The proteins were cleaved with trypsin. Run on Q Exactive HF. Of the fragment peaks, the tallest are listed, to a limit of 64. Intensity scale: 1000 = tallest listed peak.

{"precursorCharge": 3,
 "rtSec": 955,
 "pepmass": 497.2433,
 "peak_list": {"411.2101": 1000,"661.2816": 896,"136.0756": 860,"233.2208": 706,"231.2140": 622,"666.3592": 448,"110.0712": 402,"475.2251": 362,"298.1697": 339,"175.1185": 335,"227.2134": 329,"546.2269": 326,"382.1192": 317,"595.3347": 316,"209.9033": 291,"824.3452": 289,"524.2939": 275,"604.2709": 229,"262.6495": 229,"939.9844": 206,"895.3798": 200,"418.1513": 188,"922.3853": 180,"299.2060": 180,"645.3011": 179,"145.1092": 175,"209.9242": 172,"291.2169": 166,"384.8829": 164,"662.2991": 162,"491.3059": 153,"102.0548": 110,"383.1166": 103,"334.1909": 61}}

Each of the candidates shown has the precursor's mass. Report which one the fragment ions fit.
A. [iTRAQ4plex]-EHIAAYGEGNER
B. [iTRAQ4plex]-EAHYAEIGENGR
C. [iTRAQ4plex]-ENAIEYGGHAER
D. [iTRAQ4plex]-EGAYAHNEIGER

A, namely [iTRAQ4plex]-EHIAAYGEGNER. Count the b and y ions that match: 12 for A, 3 for B, 1 for C and 1 for D.

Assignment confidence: 99%
Ions assigned:
b2: 411.2101
y6: 661.2816
imm(Y): 136.0756
b5: 666.3592
imm(H): 110.0712
y4: 475.2251
b4²⁺: 298.1697
y1: 175.1185
b4: 595.3347
y7: 824.3452
b3: 524.2939
y5: 604.2709
b3²⁺: 262.6495
y8: 895.3798
cleaved tag: 145.1092
imm(E): 102.0548